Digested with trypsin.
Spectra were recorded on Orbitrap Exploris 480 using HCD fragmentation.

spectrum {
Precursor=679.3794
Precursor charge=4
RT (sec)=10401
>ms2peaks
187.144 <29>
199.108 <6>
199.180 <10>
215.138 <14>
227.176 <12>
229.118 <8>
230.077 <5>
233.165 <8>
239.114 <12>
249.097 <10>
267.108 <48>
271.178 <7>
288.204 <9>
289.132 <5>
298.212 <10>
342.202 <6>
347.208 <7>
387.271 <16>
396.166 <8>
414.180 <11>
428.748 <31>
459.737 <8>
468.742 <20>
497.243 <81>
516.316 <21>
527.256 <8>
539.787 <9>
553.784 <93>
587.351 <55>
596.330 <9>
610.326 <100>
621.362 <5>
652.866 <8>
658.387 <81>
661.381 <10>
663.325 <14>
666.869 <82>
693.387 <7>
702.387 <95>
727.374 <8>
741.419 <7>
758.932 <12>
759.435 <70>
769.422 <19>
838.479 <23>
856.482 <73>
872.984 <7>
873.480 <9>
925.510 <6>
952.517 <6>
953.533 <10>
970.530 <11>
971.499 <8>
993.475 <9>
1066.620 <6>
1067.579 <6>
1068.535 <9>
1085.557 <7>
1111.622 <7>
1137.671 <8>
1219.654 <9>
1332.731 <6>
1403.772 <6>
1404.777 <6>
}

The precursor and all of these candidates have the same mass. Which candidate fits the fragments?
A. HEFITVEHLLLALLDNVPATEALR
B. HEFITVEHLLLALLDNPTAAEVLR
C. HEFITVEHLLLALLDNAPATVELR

Answer: B
Looking at matched b and y ions, we get 20 for A, 25 for B and 21 for C.

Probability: 99%
Peak labels: 610.326 b10²⁺ | 702.387 b12²⁺ | 553.784 b9²⁺ | 666.869 b11²⁺ | 497.243 b8²⁺ | 658.387 y6 | 856.482 y8 | 759.435 y7 | 587.351 y5 | 267.108 b2 | 428.748 y8²⁺ | 187.144 int(IT-CO) | 838.479 y8-H2O | 516.316 y4 | 387.271 y3 | 215.138 int(IT) | 239.114 a2 | 227.176 int(LL) | 758.932 b13²⁺ | 414.180 b3 | 970.530 y9 | 199.180 int(LL-CO) | 249.097 b2-H2O | 298.212 int(LLA) | 873.480 b15²⁺ iso1 | 1219.654 b10 | 993.475 b8 | 288.204 y2 | 1068.535 y10-NH3 | 727.374 b6 | 396.166 b3-H2O | 527.256 b4 | 229.118 int(VE) | 1085.557 y10 | 872.984 b15²⁺ | 271.178 y2-NH3 | 693.387 b12-H2O²⁺ | 741.419 y7-H2O | 1404.777 b12 iso1 | 199.108 int(PT) | 342.202 int(LLD) | 952.517 y9-H2O | 1332.731 b11 | 1403.772 b12 | 230.077 int(DN)